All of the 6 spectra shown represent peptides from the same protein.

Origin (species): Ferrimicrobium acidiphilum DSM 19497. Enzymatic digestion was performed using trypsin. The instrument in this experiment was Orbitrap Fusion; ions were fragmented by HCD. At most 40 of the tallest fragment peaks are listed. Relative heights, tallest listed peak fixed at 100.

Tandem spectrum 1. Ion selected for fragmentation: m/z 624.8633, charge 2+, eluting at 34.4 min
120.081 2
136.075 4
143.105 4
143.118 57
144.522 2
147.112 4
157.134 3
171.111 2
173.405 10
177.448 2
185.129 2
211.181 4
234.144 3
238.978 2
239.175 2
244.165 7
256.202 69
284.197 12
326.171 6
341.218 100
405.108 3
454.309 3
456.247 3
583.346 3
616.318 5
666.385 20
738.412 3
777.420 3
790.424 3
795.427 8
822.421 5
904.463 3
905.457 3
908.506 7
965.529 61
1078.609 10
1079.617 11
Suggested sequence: [Carbamidomethyl]-LLGLEPIDPPK, probability 0.85
Peak annotations: 143.118: a1+ | 147.112: y1+ | 171.111: b1+ | 244.165: y2+ | 256.202: a2+ | 284.197: b2+ | 326.171: int. PID | 341.218: b3+ | 454.309: b4+ | 456.247: y4+ | 583.346: b5+ | 666.385: y6+ | 777.420: y7-H2O+ | 795.427: y7+ | 908.506: b8+ | 965.529: y9+ | 1078.609: y10+ | 1079.617: y10+ isotope

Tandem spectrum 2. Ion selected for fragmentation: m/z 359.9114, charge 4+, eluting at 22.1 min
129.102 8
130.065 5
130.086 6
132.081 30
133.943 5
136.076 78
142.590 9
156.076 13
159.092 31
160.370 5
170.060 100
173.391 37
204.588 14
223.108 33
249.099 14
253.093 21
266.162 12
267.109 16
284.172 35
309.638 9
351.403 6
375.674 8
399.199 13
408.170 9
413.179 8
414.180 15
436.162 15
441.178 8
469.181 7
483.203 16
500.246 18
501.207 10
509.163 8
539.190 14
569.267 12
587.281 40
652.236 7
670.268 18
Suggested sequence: WEHFSYSTDHK, probability 0.99
Peak annotations: 129.102: y1-H2O+ | 130.086: y1-NH3+ | 136.076: imm Y | 142.590: y2++ | 159.092: imm W | 266.162: y2-H2O+ | 284.172: y2+ | 375.674: y6++ | 399.199: y3+ | 414.180: int. EHF | 500.246: y4+ | 501.207: int. EHFS | 569.267: y5-H2O+ | 587.281: y5+

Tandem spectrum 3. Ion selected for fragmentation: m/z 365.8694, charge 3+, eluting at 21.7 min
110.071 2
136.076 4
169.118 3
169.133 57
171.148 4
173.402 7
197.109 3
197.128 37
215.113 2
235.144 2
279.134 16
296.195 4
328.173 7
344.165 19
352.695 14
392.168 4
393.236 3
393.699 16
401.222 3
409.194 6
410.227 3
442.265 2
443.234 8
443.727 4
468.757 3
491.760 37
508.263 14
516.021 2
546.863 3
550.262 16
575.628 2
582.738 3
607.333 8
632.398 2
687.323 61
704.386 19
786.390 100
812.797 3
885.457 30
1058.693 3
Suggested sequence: IPVVHRDPY, probability 0.99
Peak annotations: 110.071: imm H | 136.076: imm Y | 169.133: int. PV-CO | 197.128: int. PV | 279.134: y2+ | 296.195: int. PVV | 328.173: y8+++ | 344.165: y5++ | 393.236: int. VHR | 393.699: y6++ | 409.194: int. HRD | 443.234: y7++ | 491.760: y8++ | 508.263: int. VHRD | 550.262: y4+ | 687.323: y5+ | 704.386: int. PVVHRD | 786.390: y6+ | 885.457: y7+

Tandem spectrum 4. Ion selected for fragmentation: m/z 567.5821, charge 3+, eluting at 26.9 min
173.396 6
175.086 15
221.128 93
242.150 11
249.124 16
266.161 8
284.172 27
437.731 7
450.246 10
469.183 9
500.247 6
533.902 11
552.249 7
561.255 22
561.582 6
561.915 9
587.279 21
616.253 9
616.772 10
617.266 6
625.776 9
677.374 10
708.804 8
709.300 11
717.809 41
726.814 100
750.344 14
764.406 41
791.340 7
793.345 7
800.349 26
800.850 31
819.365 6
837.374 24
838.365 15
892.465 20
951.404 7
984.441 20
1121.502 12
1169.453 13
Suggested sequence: TFW[Oxidation]EHFSYSTDHK, probability 0.90
Peak annotations: 221.128: a2+ | 249.124: b2+ | 266.161: y2-H2O+ | 284.172: y2+ | 469.183: int. W[Oxidation]EH | 500.247: y4+ | 533.902: y12+++ | 552.249: y9-H2O++ | 561.255: y9++ | 561.582: prec-H2O+++ | 561.915: prec-H2O+++ isotope | 587.279: y5+ | 616.253: int. FW[Oxidation]EH | 616.772: y10-H2O++ | 617.266: y10-NH3++ | 625.776: y10++ | 717.809: y11-H2O++ | 726.814: y11++ | 750.344: y6+ | 791.340: y12-H2O++ | 800.349: y12++ | 800.850: y12++ isotope | 819.365: y7-H2O+ | 837.374: y7+ | 951.404: b7+ | 984.441: y8+ | 1121.502: y9+

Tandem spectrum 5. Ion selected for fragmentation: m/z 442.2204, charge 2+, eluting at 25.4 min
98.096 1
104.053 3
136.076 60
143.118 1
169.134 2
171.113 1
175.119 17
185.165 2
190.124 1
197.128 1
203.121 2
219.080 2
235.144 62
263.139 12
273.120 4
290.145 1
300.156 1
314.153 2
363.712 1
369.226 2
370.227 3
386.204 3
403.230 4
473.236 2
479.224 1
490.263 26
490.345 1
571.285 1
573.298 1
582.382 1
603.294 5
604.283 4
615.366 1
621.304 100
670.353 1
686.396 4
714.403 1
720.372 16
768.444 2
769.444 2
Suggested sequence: YVMSLDR, probability 0.99
Peak annotations: 104.053: imm M | 136.076: imm Y | 175.119: y1+ | 219.080: int. MS | 235.144: a2+ | 263.139: b2+ | 273.120: y2-NH3+ | 290.145: y2+ | 386.204: y3-NH3+ | 403.230: y3+ | 473.236: y4-NH3+ | 490.263: y4+ | 603.294: y5-H2O+ | 621.304: y5+ | 720.372: y6+

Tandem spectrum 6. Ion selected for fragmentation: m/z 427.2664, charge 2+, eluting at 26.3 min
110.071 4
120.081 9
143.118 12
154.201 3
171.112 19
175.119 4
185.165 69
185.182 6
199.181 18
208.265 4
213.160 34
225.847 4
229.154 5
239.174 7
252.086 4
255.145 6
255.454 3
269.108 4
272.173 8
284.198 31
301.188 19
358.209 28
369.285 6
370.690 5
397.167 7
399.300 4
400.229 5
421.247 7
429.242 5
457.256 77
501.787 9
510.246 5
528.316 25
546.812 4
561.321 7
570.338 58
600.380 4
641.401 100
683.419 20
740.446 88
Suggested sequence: IGLLGQPR, probability 0.99
Peak annotations: 143.118: a2+ | 171.112: b2+ | 175.119: y1+ | 255.145: y2-NH3+ | 272.173: y2+ | 284.198: b3+ | 400.229: y3+ | 457.256: y4+ | 570.338: y5+ | 683.419: y6+ | 740.446: y7+

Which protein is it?
Cytochrome c oxidase subunit 1 (ctaD2, A0A0D8FS82).

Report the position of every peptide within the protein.
LLGLEPIDPPK (96-106), TFWEHFSYSTDHK (111-123), WEHFSYSTDHK (113-123), YVMSLDR (312-318), IGLLGQPR (535-542), IPVVHRDPY (613-621).

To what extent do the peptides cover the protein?
48 of 649 residues; coverage 7%.